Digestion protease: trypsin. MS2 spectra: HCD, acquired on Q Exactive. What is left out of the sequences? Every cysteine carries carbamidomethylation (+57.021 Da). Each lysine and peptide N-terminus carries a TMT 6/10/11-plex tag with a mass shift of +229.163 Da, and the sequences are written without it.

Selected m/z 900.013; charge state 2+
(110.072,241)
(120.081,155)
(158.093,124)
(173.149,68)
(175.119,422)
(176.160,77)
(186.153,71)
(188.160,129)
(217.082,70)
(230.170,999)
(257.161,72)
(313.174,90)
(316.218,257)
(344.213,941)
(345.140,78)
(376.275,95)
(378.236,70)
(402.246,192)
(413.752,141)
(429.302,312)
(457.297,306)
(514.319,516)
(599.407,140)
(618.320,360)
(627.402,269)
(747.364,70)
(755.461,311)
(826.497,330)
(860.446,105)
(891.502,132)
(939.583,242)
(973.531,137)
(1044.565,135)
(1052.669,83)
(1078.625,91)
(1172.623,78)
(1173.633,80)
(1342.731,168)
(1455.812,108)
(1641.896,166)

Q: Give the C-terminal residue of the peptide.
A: Arginine (R)

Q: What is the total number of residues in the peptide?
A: The peptide is 14 residues long.

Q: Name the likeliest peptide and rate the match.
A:
  NLGLQALLESEQVR (confidence 0.99)

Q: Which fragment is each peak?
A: 175.119 y1+ | 402.246 y3+ | 618.320 y5+ | 747.364 y6+ | 860.446 y7+ | 973.531 y8+ | 1044.565 y9+ | 1172.623 y10+ | 1342.731 y12+ | 1455.812 y13+ | 344.213 b1+ | 457.297 b2+ | 514.319 b3+ | 627.402 b4+ | 755.461 b5+ | 826.497 b6+ | 939.583 b7+ | 1052.669 b8+ | 158.093 y1-NH3+ | 257.161 y2-NH3+ | 316.218 a1+ | 429.302 a2+ | 599.407 a4+ | 891.502 prec-NH3++ | 217.082 ES internal | 345.140 SEQ internal | 230.170 tag ion | 1173.633 y10+ isotope

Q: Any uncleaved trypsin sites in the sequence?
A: No missed sites.